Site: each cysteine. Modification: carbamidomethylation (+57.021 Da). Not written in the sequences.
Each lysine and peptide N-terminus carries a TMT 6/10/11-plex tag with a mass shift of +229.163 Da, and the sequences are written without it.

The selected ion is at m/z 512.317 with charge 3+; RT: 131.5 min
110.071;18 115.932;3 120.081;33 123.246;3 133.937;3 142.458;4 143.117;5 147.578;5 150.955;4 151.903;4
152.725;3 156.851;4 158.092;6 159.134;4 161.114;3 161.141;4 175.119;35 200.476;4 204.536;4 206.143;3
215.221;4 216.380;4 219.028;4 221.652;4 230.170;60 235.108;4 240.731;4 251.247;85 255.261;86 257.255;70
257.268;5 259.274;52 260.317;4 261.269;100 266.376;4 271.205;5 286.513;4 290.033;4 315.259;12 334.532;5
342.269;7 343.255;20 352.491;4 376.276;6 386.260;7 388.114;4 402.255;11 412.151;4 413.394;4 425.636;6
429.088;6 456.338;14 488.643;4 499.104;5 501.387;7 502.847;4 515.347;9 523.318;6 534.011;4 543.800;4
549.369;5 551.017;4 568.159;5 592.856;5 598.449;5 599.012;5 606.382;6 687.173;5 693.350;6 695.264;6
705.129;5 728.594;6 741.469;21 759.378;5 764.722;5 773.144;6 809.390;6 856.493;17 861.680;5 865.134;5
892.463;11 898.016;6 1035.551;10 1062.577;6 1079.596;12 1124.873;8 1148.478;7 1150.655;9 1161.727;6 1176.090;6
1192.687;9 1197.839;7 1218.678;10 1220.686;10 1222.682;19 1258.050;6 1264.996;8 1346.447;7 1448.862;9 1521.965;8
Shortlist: {"ILGIDDFKR": 0.95}
Mods: only the fixed ones; Intensity explained: 24%; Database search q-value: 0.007; Protein: Phosphoinositide phospholipase C (MGAL_10B076916, A0A8B6EKP0); Neutral mass: 1533.929 Da; Order not shown by the fragments: G3-D5, F7-K8
Peak annotations: 175.119 -> y_1; 1079.596 -> y_7; 1192.687 -> y_8; 343.255 -> b_1; 456.338 -> b_2; 741.469 -> b_5; 856.493 -> b_6; 158.092 -> y_1-NH3; 515.347 -> y_2-NH3; 892.463 -> y_5-NH3; 1062.577 -> y_7-NH3; 315.259 -> a_1; 120.081 -> imm(F); 230.170 -> whole tag

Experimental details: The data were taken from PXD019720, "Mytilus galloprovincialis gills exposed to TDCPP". Sampled organism(s): Mytilus galloprovincialis. The proteins had been digested by trypsin. Instrument for these spectra: LTQ Orbitrap Elite.